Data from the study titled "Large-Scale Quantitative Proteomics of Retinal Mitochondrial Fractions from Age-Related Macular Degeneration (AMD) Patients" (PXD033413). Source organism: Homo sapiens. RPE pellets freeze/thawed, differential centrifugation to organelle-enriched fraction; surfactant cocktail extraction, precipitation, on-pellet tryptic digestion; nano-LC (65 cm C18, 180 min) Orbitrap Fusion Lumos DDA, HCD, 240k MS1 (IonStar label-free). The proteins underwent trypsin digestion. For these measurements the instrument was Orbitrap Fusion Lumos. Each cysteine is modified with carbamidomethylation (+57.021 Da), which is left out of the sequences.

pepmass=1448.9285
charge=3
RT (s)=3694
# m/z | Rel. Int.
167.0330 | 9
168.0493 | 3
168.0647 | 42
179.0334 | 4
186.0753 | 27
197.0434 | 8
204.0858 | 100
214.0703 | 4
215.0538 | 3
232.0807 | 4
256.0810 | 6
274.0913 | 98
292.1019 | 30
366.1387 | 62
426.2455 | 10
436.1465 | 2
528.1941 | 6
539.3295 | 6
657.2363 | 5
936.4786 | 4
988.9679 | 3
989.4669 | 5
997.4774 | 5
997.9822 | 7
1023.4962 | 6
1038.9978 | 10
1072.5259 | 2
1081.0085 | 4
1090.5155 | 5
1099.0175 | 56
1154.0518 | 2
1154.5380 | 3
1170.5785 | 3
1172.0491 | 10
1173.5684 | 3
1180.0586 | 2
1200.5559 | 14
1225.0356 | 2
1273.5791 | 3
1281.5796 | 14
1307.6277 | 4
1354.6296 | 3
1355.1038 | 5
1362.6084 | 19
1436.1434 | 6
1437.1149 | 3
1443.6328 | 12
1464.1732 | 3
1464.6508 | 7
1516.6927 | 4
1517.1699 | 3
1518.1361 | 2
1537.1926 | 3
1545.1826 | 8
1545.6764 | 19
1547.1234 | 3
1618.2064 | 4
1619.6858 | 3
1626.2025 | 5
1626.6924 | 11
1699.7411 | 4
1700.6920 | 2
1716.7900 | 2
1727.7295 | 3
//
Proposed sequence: TN(HexNAc4Hex5Fuc1NeuAc2)ITQEHFSHMELPGPR
Match confidence: 0.90
PTMs: an N-glycan of composition HexNAc4Hex5Fuc1NeuAc2 on N2; Precursor error: -3.3 ppm; Explained intensity: 74%; From protein: Retinol-binding protein 3 (RBP3, P10745); Stretches of unproven order: T1-E6, H10-E12, P14-R17
Fragment ions:
HexNAc-2H2O: 168.0647
HexNAc-H2O: 186.0753
HexNAc: 204.0858
NeuAc-H2O: 274.0913
NeuAc: 292.1019
HexHexNAc: 366.1387
y_4: 426.2455
Hex2HexNAc: 528.1941
y_5: 539.3295
HexHexNAcNeuAc: 657.2363
y_8: 936.4786
Y0++: 997.4774
Y0++ 13C: 997.9822
y_9: 1023.4962
Y1++: 1099.0175
y_10: 1170.5785
Y1+Fuc++: 1172.0491
Y2++: 1200.5559
Y2+Fuc++: 1273.5791
Y3++: 1281.5796
y_11: 1307.6277
Y4++: 1362.6084
Y5++: 1443.6328